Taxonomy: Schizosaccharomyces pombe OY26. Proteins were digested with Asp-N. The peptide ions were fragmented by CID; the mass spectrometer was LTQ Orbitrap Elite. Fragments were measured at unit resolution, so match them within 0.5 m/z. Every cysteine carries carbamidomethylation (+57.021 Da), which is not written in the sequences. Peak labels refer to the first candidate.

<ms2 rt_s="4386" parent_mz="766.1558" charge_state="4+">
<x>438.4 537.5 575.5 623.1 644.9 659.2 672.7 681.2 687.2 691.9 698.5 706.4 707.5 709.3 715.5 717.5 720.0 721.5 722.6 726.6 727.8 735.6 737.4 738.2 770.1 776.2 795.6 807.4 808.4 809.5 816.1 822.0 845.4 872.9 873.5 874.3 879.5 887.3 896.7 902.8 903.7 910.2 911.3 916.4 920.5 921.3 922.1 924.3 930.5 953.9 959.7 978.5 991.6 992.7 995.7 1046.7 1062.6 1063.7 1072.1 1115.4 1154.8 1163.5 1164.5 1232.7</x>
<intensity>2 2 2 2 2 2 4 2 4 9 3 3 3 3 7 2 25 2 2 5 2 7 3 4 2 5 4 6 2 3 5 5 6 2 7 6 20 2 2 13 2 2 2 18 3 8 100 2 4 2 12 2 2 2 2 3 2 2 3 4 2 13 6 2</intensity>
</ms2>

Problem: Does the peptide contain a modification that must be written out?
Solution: No, nothing to report.

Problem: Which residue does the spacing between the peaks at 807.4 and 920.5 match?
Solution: Taking the difference yields 113.1, in agreement with leucine or isoleucine (L/I), residue mass 113.1.

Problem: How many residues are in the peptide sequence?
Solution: Residue count: 30.

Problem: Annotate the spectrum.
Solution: 706.4 (y6), 807.4 (y7 +T), 920.5 (y8 +I), 795.6 (y15^2+), 873.5 (y17^2+ +GV), 995.7 (y19^2+ +ML), 1163.5 (y22^2+ +PHT), 902.8 (y26^3+), 737.4 (b8), 691.9 (y20-18^3+), 808.4 (y7 M+1)

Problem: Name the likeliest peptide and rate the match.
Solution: DAIGATAHPHTMLGVTKQGLAAITMTRGNK
Match confidence: very strong, 99%

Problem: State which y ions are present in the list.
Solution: y6, y7, y8, y15, y17, y19, y22 and y26.